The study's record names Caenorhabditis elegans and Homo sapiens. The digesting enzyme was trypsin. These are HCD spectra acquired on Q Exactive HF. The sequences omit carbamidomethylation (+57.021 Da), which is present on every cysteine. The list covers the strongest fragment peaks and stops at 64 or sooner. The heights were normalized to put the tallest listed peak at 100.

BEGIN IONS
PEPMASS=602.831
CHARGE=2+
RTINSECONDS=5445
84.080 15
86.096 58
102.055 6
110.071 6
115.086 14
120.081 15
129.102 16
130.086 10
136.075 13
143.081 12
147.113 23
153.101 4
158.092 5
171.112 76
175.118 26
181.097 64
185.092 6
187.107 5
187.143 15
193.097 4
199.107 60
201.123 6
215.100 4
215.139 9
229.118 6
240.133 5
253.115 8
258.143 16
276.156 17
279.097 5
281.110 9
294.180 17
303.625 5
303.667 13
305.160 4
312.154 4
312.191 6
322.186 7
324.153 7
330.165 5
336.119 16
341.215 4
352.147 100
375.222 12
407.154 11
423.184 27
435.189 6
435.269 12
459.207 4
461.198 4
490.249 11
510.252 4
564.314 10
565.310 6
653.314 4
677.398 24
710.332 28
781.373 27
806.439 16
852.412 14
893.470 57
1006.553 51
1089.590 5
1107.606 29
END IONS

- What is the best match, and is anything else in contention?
  PTLSEIELFR - 99%

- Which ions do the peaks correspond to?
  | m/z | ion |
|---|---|
| 175.12 | y1+ |
| 322.19 | y2+ |
| 435.27 | y3+ |
| 564.31 | y4+ |
| 677.40 | y5+ |
| 806.44 | y6+ |
| 893.47 | y7+ |
| 1006.55 | y8+ |
| 1107.61 | y9+ |
| 199.11 | b2+ |
| 312.19 | b3+ |
| 158.09 | y1-NH3+ |
| 305.16 | y2-NH3+ |
| 1089.59 | y9-H2O+ |
| 181.10 | b2-H2O+ |
| 294.18 | b3-H2O+ |
| 510.25 | b5-H2O+ |
| 171.11 | a2+ |
| 187.14 | internal TL-CO |
| 201.12 | internal LS |
| 215.14 | internal TL |
| 312.15 | internal LSE-H2O |
| 330.17 | internal LSE |
| 459.21 | internal SEIE |
| 86.10 | Imm-L/I |
| 102.06 | Imm-E |
| 120.08 | Imm-F |

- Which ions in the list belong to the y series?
  y1, y2, y3, y4, y5, y6, y7, y8 and y9.